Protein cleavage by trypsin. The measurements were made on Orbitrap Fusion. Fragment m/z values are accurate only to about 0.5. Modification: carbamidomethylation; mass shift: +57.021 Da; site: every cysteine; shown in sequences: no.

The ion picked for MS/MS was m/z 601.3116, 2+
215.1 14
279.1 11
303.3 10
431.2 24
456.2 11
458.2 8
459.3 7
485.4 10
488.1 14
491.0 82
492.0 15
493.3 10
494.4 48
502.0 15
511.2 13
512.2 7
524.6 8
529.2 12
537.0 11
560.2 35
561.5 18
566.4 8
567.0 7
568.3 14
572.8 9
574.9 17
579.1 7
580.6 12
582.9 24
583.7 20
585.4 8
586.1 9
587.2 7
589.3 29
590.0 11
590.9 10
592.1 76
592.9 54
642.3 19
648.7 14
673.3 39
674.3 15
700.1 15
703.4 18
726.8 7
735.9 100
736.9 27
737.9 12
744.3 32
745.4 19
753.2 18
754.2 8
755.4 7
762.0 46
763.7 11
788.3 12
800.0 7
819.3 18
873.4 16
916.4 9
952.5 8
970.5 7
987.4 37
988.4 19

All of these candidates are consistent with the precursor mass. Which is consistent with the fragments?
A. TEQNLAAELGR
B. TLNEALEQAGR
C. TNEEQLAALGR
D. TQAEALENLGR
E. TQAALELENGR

Best fit: B

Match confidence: 99%
Annotation:
ion	m/z
y4	431.2
y5	560.2
y6	673.3
y7	744.3
y8	873.4
y9	987.4
y9(2+)	494.4
b2	215.1
b4	458.2
b5	529.2
b6	642.3
b5-H2O	511.2
b7-H2O	753.2
b9-H2O	952.5
prec-H2O(2+)	592.1
y6 M+1	674.3
y7 M+1	745.4
y9 M+1	988.4